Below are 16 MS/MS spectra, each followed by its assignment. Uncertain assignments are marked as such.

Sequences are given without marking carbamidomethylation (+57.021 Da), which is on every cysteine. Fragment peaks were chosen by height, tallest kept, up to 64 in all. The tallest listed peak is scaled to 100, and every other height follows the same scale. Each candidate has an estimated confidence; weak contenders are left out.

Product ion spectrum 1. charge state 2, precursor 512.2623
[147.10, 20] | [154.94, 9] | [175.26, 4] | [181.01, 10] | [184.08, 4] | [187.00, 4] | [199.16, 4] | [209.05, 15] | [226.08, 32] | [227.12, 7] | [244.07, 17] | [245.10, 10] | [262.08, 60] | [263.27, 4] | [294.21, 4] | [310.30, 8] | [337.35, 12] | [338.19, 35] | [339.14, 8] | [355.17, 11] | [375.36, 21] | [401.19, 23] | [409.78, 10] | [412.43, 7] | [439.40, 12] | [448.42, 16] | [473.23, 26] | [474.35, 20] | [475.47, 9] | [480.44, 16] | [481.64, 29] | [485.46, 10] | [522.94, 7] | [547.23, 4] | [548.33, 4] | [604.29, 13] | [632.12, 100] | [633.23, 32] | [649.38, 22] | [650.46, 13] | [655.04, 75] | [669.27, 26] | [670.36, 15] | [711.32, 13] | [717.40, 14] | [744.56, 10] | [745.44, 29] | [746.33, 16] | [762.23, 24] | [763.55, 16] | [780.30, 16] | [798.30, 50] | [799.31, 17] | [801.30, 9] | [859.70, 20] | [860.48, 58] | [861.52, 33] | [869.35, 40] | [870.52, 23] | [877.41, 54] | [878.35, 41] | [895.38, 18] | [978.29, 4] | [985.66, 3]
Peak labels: y2 (262.08), b7 (877.41), y6 (798.30), y7 (869.35), b3-NH3 (338.19), b2 (226.08), y5 (669.27), b6 (762.23), y7 M+1 (870.52), b5 (649.38), y1 (147.10), y6 M+1 (799.31), y2-H2O (244.07), y6-H2O (780.30), b2-NH3 (209.05), b3 (355.17), b1 (154.94)
Peptide call: (+26)-KAEYMLDK
Probability correct: 85%
Modified residues: an acetaldehyde adduct on the N-terminus
Explained intensity: 36%
Residues whose order the peaks leave open: Y4-M5

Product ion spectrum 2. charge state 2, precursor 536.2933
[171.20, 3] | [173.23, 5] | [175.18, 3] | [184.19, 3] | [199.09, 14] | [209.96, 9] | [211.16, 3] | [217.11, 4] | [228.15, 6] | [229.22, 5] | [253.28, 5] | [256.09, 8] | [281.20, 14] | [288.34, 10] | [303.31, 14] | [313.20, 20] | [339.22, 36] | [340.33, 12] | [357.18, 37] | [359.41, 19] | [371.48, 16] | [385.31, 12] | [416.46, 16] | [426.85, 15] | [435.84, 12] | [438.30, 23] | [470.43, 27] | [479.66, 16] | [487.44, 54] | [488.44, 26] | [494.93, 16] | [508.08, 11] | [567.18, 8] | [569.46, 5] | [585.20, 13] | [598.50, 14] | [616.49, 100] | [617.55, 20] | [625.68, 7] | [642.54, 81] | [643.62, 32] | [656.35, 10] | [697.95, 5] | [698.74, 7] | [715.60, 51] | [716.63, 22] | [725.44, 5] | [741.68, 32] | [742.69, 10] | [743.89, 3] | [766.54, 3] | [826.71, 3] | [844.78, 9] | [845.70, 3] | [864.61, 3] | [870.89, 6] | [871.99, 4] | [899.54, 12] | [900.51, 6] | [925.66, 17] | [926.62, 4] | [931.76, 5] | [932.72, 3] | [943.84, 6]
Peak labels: y5 (616.49), y4 (487.44), y6 (715.60), b4 (357.18), b4-H2O (339.22), y4-NH3 (470.43), b5-H2O (438.30), y6 M+1 (716.63), y5 M+1 (617.55), b9 (925.66), y3 (416.46), y9++ (494.93), y5-H2O (598.50), y2 (303.31), b6 (585.20), b7 (656.35), y7 (844.78), b3 (228.15), y8 (931.76), b9 M+1 (926.62), y8 M+1 (932.72), y7 M+1 (845.70), y7-H2O (826.71)
Peptide call: (+26)-GGSEVEALRK
Probability correct: 90%
Modified residues: an acetaldehyde adduct on the N-terminus
Explained intensity: 51%
Residues whose order the peaks leave open: none

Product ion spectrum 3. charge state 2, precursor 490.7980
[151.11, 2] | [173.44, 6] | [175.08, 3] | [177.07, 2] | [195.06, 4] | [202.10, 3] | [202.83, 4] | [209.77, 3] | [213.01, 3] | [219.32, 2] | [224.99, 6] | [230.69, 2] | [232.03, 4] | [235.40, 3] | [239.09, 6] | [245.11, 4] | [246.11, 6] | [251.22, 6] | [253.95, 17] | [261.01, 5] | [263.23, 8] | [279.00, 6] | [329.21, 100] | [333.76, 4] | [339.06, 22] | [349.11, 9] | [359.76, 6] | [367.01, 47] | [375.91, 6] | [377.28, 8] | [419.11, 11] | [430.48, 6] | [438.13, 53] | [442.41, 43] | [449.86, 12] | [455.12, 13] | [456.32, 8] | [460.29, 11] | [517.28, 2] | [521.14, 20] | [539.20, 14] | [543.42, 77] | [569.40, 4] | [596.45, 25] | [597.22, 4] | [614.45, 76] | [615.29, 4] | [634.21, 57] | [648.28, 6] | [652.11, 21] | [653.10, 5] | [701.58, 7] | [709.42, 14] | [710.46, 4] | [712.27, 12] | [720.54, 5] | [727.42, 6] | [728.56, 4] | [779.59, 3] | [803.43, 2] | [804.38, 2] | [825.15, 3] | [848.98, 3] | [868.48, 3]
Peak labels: y3 (329.21), y5 (543.42), y6 (614.45), b7-H2O (634.21), b5 (438.13), b4 (367.01), y4 (442.41), a4 (339.06), b7 (652.11), b6-H2O (521.14), b3 (253.95), y7-H2O (709.42), b6 (539.20), b4-H2O (349.11), y7 (727.42), b7 M+1 (653.10), y6 M+1 (615.29), y2 (232.03), y7 M+1 (728.56), y1 (175.08)
Peptide call: (+26)-GGLIATLPGR
Probability correct: 90%
Modified residues: an acetaldehyde adduct on the N-terminus
Explained intensity: 70%
Residues whose order the peaks leave open: G1-L3

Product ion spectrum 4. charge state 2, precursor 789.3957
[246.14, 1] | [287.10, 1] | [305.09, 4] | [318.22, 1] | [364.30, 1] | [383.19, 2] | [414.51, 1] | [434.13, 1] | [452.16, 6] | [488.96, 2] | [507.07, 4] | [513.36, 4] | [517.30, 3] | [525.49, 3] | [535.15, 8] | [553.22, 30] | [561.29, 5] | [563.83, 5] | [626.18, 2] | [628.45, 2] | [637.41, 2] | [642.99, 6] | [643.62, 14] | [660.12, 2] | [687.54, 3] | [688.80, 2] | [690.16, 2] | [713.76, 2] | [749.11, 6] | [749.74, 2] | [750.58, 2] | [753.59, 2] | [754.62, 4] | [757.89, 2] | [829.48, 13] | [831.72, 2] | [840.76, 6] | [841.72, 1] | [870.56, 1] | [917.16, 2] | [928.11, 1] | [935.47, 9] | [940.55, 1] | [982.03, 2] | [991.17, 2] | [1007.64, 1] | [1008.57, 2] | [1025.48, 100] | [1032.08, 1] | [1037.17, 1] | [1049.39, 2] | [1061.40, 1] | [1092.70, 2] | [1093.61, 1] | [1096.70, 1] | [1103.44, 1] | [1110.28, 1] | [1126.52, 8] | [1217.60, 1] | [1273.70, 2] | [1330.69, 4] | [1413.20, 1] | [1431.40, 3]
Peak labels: y10 (1025.48), b4 (553.22), y6 (643.62), y8 (829.48), b8 (935.47), y11 (1126.52), b4-H2O (535.15), b3 (452.16), b6 (749.11), y11++ (563.83), y10++ (513.36), b12 (1330.69), b2 (305.09), y12++ (637.41)
Peptide call: (ac)-FDFTPVGEPANLTK
Probability correct: 80%

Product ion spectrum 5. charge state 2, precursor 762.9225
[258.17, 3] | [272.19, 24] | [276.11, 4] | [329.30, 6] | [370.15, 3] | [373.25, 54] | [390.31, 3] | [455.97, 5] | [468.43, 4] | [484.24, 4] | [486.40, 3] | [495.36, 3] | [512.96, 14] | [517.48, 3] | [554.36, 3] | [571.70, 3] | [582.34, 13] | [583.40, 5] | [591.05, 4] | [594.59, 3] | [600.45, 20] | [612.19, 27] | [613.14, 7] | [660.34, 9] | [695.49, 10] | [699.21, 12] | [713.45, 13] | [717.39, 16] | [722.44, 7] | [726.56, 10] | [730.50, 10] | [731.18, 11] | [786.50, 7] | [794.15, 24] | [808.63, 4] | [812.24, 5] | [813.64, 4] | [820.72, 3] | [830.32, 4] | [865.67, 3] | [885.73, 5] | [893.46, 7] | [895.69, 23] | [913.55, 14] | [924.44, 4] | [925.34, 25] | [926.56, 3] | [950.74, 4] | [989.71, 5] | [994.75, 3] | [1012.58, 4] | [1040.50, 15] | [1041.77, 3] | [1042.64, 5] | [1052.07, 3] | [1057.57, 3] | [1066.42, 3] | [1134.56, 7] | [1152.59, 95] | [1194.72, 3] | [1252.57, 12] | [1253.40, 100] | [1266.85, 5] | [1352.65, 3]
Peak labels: b12 (1253.40), b11 (1152.59), y3 (373.25), b6 (612.19), b9 (925.34), y2 (272.19), y5 (600.45), y8 (913.55), b5 (512.96), y5-H2O (582.34), y6 (713.45), y12-NH3 (1252.57), b7 (699.21), y6-H2O (695.49), b11-H2O (1134.56), b6 M+1 (613.14), b8 (812.24), y9 (1012.58), b5-H2O (495.36), y4 (486.40), y11-H2O (1194.72)
Peptide call: (fo)-QVGEAVSILNLTPR
Probability correct: 90%
Modified residues: formylation on the N-terminus
Explained intensity: 64%
Residues whose order the peaks leave open: Q1-A5, P13-R14

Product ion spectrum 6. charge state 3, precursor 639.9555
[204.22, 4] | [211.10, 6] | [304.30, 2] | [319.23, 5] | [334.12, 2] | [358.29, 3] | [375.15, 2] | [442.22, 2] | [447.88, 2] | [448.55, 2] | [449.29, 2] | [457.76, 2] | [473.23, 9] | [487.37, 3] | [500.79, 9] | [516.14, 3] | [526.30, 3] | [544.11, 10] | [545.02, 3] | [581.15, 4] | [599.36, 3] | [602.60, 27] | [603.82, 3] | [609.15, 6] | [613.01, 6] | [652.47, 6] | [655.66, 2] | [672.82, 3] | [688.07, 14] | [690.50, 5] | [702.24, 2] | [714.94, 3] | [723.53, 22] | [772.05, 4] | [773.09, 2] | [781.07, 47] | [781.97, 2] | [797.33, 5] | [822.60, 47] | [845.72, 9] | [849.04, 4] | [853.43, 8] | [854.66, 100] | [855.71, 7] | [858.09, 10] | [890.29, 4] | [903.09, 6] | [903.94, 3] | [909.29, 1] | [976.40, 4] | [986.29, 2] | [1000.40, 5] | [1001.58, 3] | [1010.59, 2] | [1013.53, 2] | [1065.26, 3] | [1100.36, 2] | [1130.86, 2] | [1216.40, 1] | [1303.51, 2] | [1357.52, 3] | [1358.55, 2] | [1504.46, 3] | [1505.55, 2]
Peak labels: y15++ (854.66), y14++ (781.07), y13++ (723.53), y12++ (688.07), b5 (544.11), b15++ (858.09), b4 (473.23), y15-H2O++ or y15-NH3++ (845.72), y8++ (500.79), y7 (853.43), b2 (211.10), y11++ (652.47), y8 (1000.40), y6 (690.50), y3 (319.23), b15-H2O++ (849.04), y2 (204.22), y14-H2O++ (772.05), y8 M+1 (1001.58), b5-H2O (526.30), b5 M+1 (545.02), b3 (358.29), y11 (1303.51), b7 (702.24)
Peptide call: (+26)-LAM(ox)DAASSEFYNKEDGK
Probability correct: 80%

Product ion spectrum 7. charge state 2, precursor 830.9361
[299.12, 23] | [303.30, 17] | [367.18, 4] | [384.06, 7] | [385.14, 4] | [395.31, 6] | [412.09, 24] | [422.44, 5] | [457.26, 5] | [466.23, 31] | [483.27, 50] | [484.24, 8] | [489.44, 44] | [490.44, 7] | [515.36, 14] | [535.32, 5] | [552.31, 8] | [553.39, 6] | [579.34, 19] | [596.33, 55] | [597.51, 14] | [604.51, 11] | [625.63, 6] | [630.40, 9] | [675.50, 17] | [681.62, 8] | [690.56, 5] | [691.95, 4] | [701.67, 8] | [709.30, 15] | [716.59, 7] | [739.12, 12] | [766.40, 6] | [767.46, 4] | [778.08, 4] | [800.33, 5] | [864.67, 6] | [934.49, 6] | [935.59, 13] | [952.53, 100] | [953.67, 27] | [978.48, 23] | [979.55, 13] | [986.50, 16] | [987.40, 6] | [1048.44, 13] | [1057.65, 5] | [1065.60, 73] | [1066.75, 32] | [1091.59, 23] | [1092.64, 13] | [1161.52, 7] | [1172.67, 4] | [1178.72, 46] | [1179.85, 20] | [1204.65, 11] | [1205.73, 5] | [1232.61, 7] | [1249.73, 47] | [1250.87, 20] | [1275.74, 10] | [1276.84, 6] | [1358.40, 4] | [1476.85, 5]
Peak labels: y8 (952.53), y9 (1065.60), b6 (596.33), b5 (483.27), y11 (1249.73), y10 (1178.72), y4 (489.44), y9 M+1 (1066.75), b5-NH3 (466.23), y8 M+1 (953.67), b4 (412.09), b3 (299.12), y10 M+1 (1179.85), y11 M+1 (1250.87), b6-NH3 (579.34), y2 (303.30), y6 (675.50), b9 (986.50), b7 (709.30), b6 M+1 (597.51), y8-NH3 (935.59), y9-NH3 (1048.44), y13++ (739.12), y5 (604.51), b5 M+1 (484.24), y10-NH3 (1161.52), y11-NH3 (1232.61), y4 M+1 (490.44), b4-NH3 (395.31), y11++ (625.63), b9 M+1 (987.40), y8-H2O (934.49), b10 (1057.65), y13 (1476.85), b11 (1172.67)
Peptide call: (+26)-SANIALINYADGEKR
Probability correct: 85%
Modified residues: an acetaldehyde adduct on the N-terminus
Explained intensity: 78%
Residues whose order the peaks leave open: S1-A2, N8-Y9, G12-E13, K14-R15

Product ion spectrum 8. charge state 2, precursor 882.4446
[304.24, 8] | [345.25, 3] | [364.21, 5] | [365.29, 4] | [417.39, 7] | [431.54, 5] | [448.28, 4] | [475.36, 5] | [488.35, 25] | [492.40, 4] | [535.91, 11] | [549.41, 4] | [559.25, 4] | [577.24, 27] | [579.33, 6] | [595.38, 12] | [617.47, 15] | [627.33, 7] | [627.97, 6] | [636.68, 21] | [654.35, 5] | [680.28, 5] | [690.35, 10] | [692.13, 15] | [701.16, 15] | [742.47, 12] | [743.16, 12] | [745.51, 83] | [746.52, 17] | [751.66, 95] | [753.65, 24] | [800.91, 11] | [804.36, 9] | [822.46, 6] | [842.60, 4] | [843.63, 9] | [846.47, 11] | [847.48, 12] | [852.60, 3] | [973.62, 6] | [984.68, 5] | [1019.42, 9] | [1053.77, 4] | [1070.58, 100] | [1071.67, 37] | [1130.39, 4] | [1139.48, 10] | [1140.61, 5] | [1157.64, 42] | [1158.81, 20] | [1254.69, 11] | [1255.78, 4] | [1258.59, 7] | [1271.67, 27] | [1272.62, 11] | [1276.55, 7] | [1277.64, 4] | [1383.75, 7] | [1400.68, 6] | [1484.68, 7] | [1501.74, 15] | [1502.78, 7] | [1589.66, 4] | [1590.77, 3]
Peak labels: y9 (1070.58), y13++ (751.66), y6 (745.51), y10 (1157.64), y9 M+1 (1071.67), y11 (1271.67), y4 (488.35), y11++ (636.68), y10 M+1 (1158.81), y6 M+1 (746.52), y5 (617.47), y13 (1501.74), y12++ (701.16), y13-H2O++ (742.47), y11 M+1 (1272.62), y14++ (800.91), y9++ (535.91), y11-NH3 (1254.69), b9 (1019.42), y2 (304.24), y12-NH3 (1383.75), b11-H2O (1258.59), b11 (1276.55), y13-NH3 (1484.68), y13 M+1 (1502.78), y11-H2O++ (627.33), y3 (417.39), y8 (973.62), y12 (1400.68), b4-H2O (475.36), b3 (364.21), b14 (1589.66), y11-NH3 M+1 (1255.78), b11 M+1 (1277.64), y7-H2O (842.60), b14 M+1 (1590.77)
Peptide call: YVTENSPIDKEALER
Probability correct: 99%
Modified residues: none
Explained intensity: 75%
Residues whose order the peaks leave open: I8-D9

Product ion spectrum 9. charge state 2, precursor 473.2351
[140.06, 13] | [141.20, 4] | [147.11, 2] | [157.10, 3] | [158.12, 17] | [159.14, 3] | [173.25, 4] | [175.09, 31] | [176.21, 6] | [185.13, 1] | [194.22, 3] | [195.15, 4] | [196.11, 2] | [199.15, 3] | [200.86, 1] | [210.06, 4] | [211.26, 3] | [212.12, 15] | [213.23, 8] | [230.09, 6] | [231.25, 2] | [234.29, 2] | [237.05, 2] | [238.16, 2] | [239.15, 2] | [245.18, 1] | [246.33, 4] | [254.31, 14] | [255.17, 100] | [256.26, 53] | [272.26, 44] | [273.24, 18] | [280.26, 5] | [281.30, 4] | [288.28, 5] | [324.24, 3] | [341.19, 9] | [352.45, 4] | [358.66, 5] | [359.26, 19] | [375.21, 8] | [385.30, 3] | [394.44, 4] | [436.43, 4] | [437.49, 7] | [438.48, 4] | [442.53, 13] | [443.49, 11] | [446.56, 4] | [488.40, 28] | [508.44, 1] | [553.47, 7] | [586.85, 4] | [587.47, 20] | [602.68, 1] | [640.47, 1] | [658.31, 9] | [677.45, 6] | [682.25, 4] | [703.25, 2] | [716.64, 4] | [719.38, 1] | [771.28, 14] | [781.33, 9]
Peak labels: y1 (175.09), y4 (488.40), y5 (587.47), y3 or b4 (359.26), y1-NH3 (158.12), b3-H2O (212.12), b8 (771.28), b4-H2O or y3-H2O (341.19), b7 (658.31), b3 (230.09), y2 (288.28), y1-H2O (157.10)
Peptide call: (fo)-GGSEVEALR
Probability correct: 85%
Modified residues: formylation on the N-terminus
Explained intensity: 29%
Residues whose order the peaks leave open: G1-S3, E6-A7

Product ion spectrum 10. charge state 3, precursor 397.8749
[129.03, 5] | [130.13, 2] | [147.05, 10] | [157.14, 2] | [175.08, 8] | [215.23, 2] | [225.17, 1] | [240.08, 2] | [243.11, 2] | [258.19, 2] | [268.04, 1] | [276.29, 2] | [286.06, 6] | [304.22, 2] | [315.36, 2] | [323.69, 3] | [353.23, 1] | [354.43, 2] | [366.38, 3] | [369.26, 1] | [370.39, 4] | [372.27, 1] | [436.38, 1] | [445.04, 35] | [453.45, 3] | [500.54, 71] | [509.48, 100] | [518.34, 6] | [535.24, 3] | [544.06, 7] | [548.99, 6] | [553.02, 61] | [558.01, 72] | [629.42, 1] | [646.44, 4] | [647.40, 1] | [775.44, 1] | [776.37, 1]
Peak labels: y8++ (509.48), y8-H2O++ (500.54), y9++ (553.02), y7++ (445.04), y1 or a2 (147.05), b2 (175.08), b3-H2O (286.06), y4 (518.34), y5 (646.44), y5++ (323.69), y2-H2O (258.19), y2 (276.29), y5 M+1 (647.40), y6 (775.44)
Peptide call: SSELQ(deam)KEIEK
Probability correct: 98%
Modified residues: deamidation on Q5
Explained intensity: 71%
Residues whose order the peaks leave open: E7-I8, E9-K10

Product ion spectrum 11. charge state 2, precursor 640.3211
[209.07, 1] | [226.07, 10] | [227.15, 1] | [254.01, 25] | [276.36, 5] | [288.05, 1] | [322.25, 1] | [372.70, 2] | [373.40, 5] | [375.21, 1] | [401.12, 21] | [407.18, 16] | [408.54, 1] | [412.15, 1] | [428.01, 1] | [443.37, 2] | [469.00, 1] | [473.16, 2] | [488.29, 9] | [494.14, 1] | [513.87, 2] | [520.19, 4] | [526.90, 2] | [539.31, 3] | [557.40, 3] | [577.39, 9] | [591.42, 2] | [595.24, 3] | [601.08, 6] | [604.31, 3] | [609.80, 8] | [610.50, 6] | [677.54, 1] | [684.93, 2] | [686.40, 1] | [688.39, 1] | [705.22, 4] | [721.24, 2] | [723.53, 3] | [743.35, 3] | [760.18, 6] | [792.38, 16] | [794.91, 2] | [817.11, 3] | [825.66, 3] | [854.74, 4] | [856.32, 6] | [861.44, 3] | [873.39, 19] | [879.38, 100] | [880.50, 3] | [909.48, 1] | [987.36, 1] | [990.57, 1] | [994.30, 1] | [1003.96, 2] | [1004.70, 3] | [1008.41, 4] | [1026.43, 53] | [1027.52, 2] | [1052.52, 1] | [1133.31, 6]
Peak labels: y8 (879.38), y9 (1026.43), b2 (254.01), b3 (401.12), b8 (873.39), y3 (407.18), y7 (792.38), a2 (226.07), b4 (488.29), y5 (577.39), b10 (1133.31), b7 (760.18), b8-NH3 (856.32), y9-H2O (1008.41), y4 (520.19), y6 (705.22), y8 M+1 (880.50), y8-H2O (861.44), b5-H2O (557.40), b7-NH3 (743.35), y9++ (513.87), y9 M+1 (1027.52)
Peptide call: (+26)-NLFSSQGIMEK
Probability correct: 80%

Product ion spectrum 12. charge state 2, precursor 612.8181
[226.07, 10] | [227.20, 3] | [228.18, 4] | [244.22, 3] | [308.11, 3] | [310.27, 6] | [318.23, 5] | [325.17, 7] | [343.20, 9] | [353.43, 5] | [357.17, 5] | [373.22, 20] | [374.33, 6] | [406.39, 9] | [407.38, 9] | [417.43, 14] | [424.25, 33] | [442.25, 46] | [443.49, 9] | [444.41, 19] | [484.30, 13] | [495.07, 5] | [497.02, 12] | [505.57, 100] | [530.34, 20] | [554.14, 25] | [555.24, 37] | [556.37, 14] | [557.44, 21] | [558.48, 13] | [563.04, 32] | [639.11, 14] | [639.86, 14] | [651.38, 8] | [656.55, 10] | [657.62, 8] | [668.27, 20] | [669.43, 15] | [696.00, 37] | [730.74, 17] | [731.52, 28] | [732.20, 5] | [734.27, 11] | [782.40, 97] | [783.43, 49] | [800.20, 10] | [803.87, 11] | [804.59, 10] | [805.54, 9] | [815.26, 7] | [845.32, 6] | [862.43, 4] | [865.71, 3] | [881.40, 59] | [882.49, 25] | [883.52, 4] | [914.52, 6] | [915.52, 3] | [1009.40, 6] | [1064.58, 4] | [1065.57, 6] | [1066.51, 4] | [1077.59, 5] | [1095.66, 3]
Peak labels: y8++ (505.57), y6 (782.40), y7 (881.40), y6 M+1 (783.43), b4 (442.25), y4 (555.24), y3 (424.25), y9++ (563.04), y7 M+1 (882.49), y5 (668.27), b6 (669.43), b3 (343.20), b6-H2O (651.38), b3-H2O (325.17), b8 (914.52), y2 (310.27), y8 (1009.40), b9 (1077.59), b8 M+1 (915.52)
Peptide call: VDKVNIMNYK with an M+1 precursor
Probability correct: 70%
Close rivals: VDKVN(deam)IMNYK - 15%

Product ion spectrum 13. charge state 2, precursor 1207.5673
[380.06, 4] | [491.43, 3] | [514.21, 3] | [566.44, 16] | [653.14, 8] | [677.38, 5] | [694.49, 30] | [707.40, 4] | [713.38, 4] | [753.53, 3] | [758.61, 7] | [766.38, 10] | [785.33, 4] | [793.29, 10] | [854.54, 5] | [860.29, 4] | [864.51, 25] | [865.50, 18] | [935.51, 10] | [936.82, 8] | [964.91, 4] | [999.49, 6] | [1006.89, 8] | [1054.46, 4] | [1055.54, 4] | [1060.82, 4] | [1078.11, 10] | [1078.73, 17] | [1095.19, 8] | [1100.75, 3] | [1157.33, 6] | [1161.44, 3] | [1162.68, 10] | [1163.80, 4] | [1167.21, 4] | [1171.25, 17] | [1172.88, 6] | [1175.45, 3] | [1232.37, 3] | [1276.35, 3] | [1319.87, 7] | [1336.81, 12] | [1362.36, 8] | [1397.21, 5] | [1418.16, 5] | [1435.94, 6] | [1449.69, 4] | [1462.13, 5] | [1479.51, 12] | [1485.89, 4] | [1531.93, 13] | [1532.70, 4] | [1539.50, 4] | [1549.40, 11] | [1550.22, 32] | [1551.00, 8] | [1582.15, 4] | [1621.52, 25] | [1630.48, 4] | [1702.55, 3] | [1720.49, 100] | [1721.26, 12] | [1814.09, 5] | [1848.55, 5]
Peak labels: b16 (1720.49), y14 (1550.22), y5 (694.49), y7 (864.51), b15 (1621.52), b9 (1078.73), y4 (566.44), b13 (1479.51), y12 (1336.81), y6 (793.29), y8 (935.51), b6 (766.38), b5 (653.14), y13 (1435.94), y5-NH3 (677.38), y19++ (1100.75)
Peptide call: (ac)-DGFYQIVNVQSDAAAVQEFDR
Probability correct: 90%
Modified residues: acetylation on the N-terminus
Explained intensity: 53%
Residues whose order the peaks leave open: D1-G2, F3-Q5, Q10-A13, E18-R21

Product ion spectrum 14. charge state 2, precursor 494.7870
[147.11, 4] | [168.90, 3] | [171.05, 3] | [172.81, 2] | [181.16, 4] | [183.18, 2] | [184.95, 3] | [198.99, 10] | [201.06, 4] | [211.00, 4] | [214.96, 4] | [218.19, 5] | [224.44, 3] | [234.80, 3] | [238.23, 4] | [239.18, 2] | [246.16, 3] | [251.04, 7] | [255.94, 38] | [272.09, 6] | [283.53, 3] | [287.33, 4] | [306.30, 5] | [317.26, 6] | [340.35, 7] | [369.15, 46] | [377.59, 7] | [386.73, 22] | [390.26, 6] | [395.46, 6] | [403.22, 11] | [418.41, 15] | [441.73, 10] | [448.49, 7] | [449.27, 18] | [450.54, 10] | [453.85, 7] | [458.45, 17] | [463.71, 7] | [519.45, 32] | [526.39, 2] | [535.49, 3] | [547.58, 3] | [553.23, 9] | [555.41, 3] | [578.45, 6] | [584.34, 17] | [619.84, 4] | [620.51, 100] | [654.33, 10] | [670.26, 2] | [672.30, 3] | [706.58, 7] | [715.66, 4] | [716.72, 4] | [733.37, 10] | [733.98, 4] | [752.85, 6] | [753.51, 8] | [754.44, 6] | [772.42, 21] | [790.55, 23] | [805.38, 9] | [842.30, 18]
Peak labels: y6 (620.51), b4 (369.15), b3 (255.94), y5 (519.45), y8 (790.55), y8-H2O++ (386.73), y8-H2O (772.42), b9 (842.30), y4 (418.41), b7-H2O (654.33), y7 (733.37), b2 (198.99), b6-H2O (553.23), b8-H2O (753.51), y3 (317.26), y2 (218.19), b2-H2O (181.16), y2-NH3 (201.06), y1 (147.11), b7 (672.30), a2 (171.05)
Peptide call: (fo)-AVGLTTTVAK
Probability correct: 90%
Modified residues: formylation on the N-terminus
Explained intensity: 61%
Residues whose order the peaks leave open: A1-V2

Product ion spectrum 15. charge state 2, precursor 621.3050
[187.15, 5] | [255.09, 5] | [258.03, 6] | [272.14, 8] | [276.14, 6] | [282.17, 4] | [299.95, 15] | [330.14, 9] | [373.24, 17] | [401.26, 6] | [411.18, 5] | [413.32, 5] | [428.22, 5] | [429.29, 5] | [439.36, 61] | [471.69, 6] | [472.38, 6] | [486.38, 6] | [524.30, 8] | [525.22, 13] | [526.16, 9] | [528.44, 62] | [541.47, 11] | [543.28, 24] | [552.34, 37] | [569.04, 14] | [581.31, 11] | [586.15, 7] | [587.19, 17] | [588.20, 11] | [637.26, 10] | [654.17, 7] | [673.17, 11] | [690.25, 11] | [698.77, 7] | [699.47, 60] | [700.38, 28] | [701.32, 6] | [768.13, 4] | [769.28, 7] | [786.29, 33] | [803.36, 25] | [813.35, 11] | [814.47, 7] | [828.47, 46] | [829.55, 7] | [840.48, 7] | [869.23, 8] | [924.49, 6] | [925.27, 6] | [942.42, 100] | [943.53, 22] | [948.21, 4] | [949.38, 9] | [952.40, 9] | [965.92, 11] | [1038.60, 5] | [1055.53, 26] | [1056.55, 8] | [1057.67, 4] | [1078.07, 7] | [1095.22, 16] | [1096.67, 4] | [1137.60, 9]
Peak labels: y7 (942.42), y8++ (528.44), y3 (439.36), y5 (699.47), y6 (828.47), y4 (552.34), b7-NH3 (786.29), y5 M+1 (700.38), y8 (1055.53), b7 (803.36), b5 (543.28), y7 M+1 (943.53), b3 (299.95), b5-H2O (525.22), b6 (690.25), b6-NH3 (673.17), b8-NH3 (949.38), a3 (272.14), y8 M+1 (1056.55), y6 M+1 (829.55), y2-H2O (258.03), y7++ (471.69), y7-H2O (924.49), y2 (276.14), y8-NH3 (1038.60), b2 (187.15), b3-H2O (282.17)
Peptide call: DALNQ(deam)FLYEK
Probability correct: 95%
Modified residues: deamidation on Q5
Explained intensity: 68%
Residues whose order the peaks leave open: D1-A2, E9-K10

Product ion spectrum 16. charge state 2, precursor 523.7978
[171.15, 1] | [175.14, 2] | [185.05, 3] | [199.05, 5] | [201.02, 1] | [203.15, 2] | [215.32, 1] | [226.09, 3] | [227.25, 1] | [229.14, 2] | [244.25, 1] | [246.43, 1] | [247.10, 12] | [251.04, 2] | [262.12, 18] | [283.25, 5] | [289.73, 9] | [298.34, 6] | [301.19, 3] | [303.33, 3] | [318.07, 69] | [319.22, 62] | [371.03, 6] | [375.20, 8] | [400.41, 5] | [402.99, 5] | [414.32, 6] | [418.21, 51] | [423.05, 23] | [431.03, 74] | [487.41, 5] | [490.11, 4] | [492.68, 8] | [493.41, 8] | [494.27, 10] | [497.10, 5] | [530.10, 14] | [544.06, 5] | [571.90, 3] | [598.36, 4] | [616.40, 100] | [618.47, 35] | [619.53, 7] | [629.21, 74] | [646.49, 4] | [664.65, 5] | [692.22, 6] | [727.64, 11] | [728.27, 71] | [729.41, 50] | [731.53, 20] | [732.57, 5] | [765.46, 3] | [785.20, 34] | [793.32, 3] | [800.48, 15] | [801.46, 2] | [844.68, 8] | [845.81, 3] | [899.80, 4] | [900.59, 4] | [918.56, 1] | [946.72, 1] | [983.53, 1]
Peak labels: y6 (616.40), b6 (629.21), b4 (431.03), b7 (728.27), b3 (318.07), y4 (418.21), y7 (729.41), b8 (785.20), y2 (262.12), y8 (800.48), b5 (530.10), b2 (247.10), y6-H2O (598.36), b2-H2O (229.14), y8 M+1 (801.46)
Peptide call: (fo)-FAALVVVGDK
Probability correct: 90%
Modified residues: formylation on the N-terminus
Explained intensity: 64%
Residues whose order the peaks leave open: F1-A2, D9-K10

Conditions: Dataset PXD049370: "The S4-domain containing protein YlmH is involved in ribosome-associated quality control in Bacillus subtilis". Organism: Bacillus subtilis subsp. subtilis str. 168. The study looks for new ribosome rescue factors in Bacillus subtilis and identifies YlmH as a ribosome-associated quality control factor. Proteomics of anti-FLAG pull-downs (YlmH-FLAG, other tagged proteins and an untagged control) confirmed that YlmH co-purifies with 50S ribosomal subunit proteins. FLAG-tagged protein pulled down with anti-FLAG M2 beads from LB-grown cells, SDS-PAGE, in-gel trypsin digestion, C18 cleanup; Easy-nLC 1200, 50 cm C18 column, 60 min gradient, Q Exactive Plus, HCD, label-free. The digesting enzyme was trypsin. Analysis was carried out on Q Exactive Plus. Low-resolution MS/MS; allow 0.5 m/z on fragment masses.